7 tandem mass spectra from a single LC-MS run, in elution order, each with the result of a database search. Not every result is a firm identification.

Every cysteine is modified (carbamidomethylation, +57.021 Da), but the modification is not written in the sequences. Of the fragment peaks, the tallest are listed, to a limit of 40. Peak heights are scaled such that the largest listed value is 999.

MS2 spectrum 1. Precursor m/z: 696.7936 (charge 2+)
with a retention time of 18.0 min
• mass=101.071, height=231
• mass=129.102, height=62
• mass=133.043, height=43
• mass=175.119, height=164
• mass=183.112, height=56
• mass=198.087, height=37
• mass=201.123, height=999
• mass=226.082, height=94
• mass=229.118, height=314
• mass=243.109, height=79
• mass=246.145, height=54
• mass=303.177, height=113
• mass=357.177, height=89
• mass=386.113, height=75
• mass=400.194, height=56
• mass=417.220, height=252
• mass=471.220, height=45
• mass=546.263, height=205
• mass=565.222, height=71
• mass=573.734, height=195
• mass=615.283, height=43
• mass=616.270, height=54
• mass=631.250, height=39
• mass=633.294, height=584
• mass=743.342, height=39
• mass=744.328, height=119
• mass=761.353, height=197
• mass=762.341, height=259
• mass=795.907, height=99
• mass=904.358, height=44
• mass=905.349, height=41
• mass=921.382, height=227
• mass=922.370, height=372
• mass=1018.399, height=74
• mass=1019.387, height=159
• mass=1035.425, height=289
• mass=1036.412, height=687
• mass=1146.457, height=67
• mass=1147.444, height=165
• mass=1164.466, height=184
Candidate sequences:
- DLQNCQ(deam)SENQR: 90%
- DLQN(deam)CQSENQR: 10%
The fragments leave the site open.
Labelled peaks, assuming the first:
• mass=101.071, height=231 (Q immonium)
• mass=129.102, height=62 (?)
• mass=133.043, height=43 (C(cam) immonium)
• mass=175.119, height=164 (y1)
• mass=183.112, height=56 (?)
• mass=198.087, height=37 (?)
• mass=201.123, height=999 (a2)
• mass=226.082, height=94 (?)
• mass=229.118, height=314 (b2)
• mass=243.109, height=79 (internal-QN)
• mass=246.145, height=54 (?)
• mass=303.177, height=113 (y2)
• mass=357.177, height=89 (b3)
• mass=386.113, height=75 (?)
• mass=400.194, height=56 (y3-NH3)
• mass=417.220, height=252 (y3)
• mass=471.220, height=45 (b4)
• mass=546.263, height=205 (y4)
• mass=565.222, height=71 (?)
• mass=573.734, height=195 (y9-H2O 2+)
• mass=615.283, height=43 (y5-H2O)
• mass=616.270, height=54 (y5-NH3)
• mass=631.250, height=39 (b5)
• mass=633.294, height=584 (y5)
• mass=743.342, height=39 (?)
• mass=744.328, height=119 (y6-H2O)
• mass=761.353, height=197 (?)
• mass=762.341, height=259 (y6)
• mass=795.907, height=99 (?)
• mass=904.358, height=44 (y7-H2O)
• mass=905.349, height=41 (y7-NH3)
• mass=921.382, height=227 (?)
• mass=922.370, height=372 (y7)
• mass=1018.399, height=74 (y8-H2O)
• mass=1019.387, height=159 (y8-NH3)
• mass=1035.425, height=289 (?)
• mass=1036.412, height=687 (y8)
• mass=1146.457, height=67 (y9-H2O)
• mass=1147.444, height=165 (y9-NH3)
• mass=1164.466, height=184 (y9)

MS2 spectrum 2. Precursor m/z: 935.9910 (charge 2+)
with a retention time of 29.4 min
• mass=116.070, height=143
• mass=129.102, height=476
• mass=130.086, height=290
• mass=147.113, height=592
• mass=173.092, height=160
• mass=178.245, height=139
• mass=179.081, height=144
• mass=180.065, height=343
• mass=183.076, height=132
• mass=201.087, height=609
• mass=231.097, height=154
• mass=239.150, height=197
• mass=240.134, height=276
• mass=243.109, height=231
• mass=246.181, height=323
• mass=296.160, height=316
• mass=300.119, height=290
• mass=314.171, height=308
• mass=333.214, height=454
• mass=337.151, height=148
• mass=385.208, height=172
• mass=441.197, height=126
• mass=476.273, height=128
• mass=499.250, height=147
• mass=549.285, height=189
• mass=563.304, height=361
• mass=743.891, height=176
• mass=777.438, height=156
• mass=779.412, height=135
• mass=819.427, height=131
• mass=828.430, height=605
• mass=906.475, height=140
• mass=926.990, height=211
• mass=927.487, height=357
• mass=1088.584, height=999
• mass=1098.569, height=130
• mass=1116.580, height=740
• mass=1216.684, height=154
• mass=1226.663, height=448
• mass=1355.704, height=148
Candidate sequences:
- EALANQKPVET(fo)ISESVK: 60%
Labelled peaks:
• mass=116.070, height=143 (?)
• mass=129.102, height=476 (y1-H2O)
• mass=130.086, height=290 (y1-NH3)
• mass=147.113, height=592 (y1)
• mass=173.092, height=160 (a2)
• mass=178.245, height=139 (?)
• mass=179.081, height=144 (?)
• mass=180.065, height=343 (?)
• mass=183.076, height=132 (b2-H2O)
• mass=201.087, height=609 (b2)
• mass=231.097, height=154 (?)
• mass=239.150, height=197 (?)
• mass=240.134, height=276 (?)
• mass=243.109, height=231 (internal-NQ)
• mass=246.181, height=323 (y2)
• mass=296.160, height=316 (b3-H2O)
• mass=300.119, height=290 (?)
• mass=314.171, height=308 (b3)
• mass=333.214, height=454 (y3)
• mass=337.151, height=148 (?)
• mass=385.208, height=172 (b4)
• mass=441.197, height=126 (?)
• mass=476.273, height=128 (?)
• mass=499.250, height=147 (b5)
• mass=549.285, height=189 (y5)
• mass=563.304, height=361 (?)
• mass=743.891, height=176 (y13 2+)
• mass=777.438, height=156 (?)
• mass=779.412, height=135 (y14 2+)
• mass=819.427, height=131 (?)
• mass=828.430, height=605 (?)
• mass=906.475, height=140 (?)
• mass=926.990, height=211 (p-H2O 2+)
• mass=927.487, height=357 (p-NH3 2+)
• mass=1088.584, height=999 (?)
• mass=1098.569, height=130 (y10-H2O)
• mass=1116.580, height=740 (y10)
• mass=1216.684, height=154 (?)
• mass=1226.663, height=448 (y11-H2O)
• mass=1355.704, height=148 (y12-NH3)

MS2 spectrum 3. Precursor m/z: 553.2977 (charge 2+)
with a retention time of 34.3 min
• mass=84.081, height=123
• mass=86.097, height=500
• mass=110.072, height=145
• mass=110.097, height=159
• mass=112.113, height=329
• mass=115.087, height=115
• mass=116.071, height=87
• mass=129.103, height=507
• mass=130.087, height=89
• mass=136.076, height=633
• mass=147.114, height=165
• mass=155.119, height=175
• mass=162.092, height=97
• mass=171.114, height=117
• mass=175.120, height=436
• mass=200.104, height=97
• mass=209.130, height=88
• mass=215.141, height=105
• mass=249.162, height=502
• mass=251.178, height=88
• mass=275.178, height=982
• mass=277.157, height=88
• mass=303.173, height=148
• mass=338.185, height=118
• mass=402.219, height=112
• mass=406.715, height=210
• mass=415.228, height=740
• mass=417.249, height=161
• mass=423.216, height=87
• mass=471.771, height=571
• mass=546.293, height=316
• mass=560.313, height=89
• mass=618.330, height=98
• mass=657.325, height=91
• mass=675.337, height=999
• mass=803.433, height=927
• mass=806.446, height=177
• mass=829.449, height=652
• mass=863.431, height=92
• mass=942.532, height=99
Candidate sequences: unknown

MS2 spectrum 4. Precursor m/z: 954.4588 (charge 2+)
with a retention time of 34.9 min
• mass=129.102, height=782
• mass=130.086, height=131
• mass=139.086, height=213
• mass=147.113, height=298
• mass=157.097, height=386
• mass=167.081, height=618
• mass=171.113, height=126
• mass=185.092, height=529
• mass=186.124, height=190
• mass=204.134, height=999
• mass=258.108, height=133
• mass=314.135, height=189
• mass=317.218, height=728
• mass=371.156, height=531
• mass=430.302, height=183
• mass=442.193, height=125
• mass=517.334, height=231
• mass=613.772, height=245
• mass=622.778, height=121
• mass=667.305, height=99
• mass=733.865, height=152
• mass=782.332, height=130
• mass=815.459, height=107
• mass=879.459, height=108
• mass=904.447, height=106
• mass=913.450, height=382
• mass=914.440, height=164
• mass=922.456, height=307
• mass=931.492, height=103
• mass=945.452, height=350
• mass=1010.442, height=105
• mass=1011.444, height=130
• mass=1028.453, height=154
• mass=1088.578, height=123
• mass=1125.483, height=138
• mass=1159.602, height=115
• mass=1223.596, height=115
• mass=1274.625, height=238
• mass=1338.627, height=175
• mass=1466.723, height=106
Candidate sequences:
- (carb)-AAEGAKDDLDNTM(ox)SLLGK: 20%
- AAEGAK(carb)DDLDNTM(ox)SLLGK: 15%
The fragments leave the site open.
Labelled peaks, assuming the first:
• mass=129.102, height=782 (y1-H2O)
• mass=130.086, height=131 (y1-NH3)
• mass=139.086, height=213 (?)
• mass=147.113, height=298 (y1)
• mass=157.097, height=386 (?)
• mass=167.081, height=618 (?)
• mass=171.113, height=126 (?)
• mass=185.092, height=529 (?)
• mass=186.124, height=190 (y2-H2O)
• mass=204.134, height=999 (y2)
• mass=258.108, height=133 (internal-AEG)
• mass=314.135, height=189 (?)
• mass=317.218, height=728 (y3)
• mass=371.156, height=531 (?)
• mass=430.302, height=183 (y4)
• mass=442.193, height=125 (?)
• mass=517.334, height=231 (y5)
• mass=613.772, height=245 (b12-H2O 2+)
• mass=622.778, height=121 (b12 2+)
• mass=667.305, height=99 (?)
• mass=733.865, height=152 (?)
• mass=782.332, height=130 (?)
• mass=815.459, height=107 (y8-CH4SO)
• mass=879.459, height=108 (y8)
• mass=904.447, height=106 (?)
• mass=913.450, height=382 (?)
• mass=914.440, height=164 (?)
• mass=922.456, height=307 (p-CH4SO 2+)
• mass=931.492, height=103 (?)
• mass=945.452, height=350 (p-H2O 2+)
• mass=1010.442, height=105 (?)
• mass=1011.444, height=130 (b10-H2O)
• mass=1028.453, height=154 (?)
• mass=1088.578, height=123 (?)
• mass=1125.483, height=138 (b11-H2O)
• mass=1159.602, height=115 (?)
• mass=1223.596, height=115 (?)
• mass=1274.625, height=238 (?)
• mass=1338.627, height=175 (?)
• mass=1466.723, height=106 (?)

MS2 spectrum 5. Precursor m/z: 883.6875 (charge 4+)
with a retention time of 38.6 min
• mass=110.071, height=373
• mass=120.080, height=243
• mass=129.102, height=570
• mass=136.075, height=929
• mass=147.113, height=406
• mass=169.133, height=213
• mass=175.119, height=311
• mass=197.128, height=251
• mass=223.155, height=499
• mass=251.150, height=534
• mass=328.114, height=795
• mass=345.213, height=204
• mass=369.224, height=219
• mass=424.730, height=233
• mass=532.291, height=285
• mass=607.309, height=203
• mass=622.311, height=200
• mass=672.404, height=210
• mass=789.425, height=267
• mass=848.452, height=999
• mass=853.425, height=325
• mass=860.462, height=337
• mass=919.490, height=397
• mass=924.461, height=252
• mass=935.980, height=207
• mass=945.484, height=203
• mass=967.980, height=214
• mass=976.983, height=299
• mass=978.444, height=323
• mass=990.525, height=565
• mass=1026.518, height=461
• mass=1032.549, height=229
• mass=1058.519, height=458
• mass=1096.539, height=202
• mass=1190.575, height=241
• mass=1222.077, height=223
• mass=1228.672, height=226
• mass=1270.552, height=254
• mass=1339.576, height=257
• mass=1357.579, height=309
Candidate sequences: none found

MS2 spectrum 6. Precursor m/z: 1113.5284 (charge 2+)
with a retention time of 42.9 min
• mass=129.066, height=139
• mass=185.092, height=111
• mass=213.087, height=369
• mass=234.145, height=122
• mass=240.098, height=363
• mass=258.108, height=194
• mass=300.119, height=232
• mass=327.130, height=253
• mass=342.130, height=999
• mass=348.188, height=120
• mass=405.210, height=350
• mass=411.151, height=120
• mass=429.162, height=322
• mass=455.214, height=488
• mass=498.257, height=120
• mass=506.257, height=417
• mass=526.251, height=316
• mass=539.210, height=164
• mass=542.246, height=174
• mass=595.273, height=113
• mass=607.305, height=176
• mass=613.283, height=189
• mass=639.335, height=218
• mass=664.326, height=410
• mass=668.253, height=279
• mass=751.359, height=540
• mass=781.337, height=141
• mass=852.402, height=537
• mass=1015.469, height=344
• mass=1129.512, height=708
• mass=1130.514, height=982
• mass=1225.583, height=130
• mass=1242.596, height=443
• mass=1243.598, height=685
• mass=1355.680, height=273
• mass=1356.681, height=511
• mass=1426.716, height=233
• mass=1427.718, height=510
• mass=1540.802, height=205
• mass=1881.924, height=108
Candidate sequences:
- EQSPDELALINYTSGTTGNSK as its M+1 isotope: 75%
Labelled peaks:
• mass=129.066, height=139 (?)
• mass=185.092, height=111 (internal-SP)
• mass=213.087, height=369 (internal-PD)
• mass=234.145, height=122 (y2)
• mass=240.098, height=363 (b2-H2O)
• mass=258.108, height=194 (b2)
• mass=300.119, height=232 (internal-SPD)
• mass=327.130, height=253 (b3-H2O)
• mass=342.130, height=999 (internal-PDE)
• mass=348.188, height=120 (y3)
• mass=405.210, height=350 (y4)
• mass=411.151, height=120 (?)
• mass=429.162, height=322 (internal-SPDE)
• mass=455.214, height=488 (internal-PDEL)
• mass=498.257, height=120 (?)
• mass=506.257, height=417 (y5)
• mass=526.251, height=316 (internal-PDELA)
• mass=539.210, height=164 (b5-H2O)
• mass=542.246, height=174 (?)
• mass=595.273, height=113 (?)
• mass=607.305, height=176 (y6)
• mass=613.283, height=189 (y12-NH3 2+)
• mass=639.335, height=218 (internal-PDELAL)
• mass=664.326, height=410 (y7)
• mass=668.253, height=279 (b6-H2O)
• mass=751.359, height=540 (y8)
• mass=781.337, height=141 (b7-H2O)
• mass=852.402, height=537 (y9)
• mass=1015.469, height=344 (y10)
• mass=1129.512, height=708 (y11)
• mass=1130.514, height=982 (y11 isotope)
• mass=1225.583, height=130 (?)
• mass=1242.596, height=443 (y12)
• mass=1243.598, height=685 (y12 isotope)
• mass=1355.680, height=273 (y13)
• mass=1356.681, height=511 (y13 isotope)
• mass=1426.716, height=233 (y14)
• mass=1427.718, height=510 (y14 isotope)
• mass=1540.802, height=205 (?)
• mass=1881.924, height=108 (?)

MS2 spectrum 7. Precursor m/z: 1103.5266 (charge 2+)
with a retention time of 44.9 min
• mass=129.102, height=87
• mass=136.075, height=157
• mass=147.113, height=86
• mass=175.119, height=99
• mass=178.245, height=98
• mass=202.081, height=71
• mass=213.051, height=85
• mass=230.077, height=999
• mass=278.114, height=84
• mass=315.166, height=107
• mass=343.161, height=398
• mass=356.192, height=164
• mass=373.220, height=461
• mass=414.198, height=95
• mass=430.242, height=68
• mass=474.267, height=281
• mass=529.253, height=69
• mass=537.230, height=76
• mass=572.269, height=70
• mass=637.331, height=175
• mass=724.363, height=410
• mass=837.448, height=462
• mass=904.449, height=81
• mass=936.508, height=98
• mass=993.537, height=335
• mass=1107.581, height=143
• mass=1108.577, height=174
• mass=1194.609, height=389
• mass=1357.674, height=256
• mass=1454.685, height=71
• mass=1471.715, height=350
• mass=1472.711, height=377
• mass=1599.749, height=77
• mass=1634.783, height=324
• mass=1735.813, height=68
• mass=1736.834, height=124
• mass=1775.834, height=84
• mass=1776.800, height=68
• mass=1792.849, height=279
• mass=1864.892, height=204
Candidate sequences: no reliable match

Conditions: This sample is of Prevotella intermedia ATCC 25611 = DSM 20706 origin. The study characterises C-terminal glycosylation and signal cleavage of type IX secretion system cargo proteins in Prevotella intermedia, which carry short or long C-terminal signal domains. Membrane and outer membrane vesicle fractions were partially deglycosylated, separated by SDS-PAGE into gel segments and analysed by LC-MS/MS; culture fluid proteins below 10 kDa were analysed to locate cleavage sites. Sample details: strain: ATCC 25611; medium: brain-heart infusion and tryptic soy broth with hemin, vitamin K and cysteine; time: 24 h growth. Digested with trypsin. These spectra were measured on Orbitrap Fusion Lumos.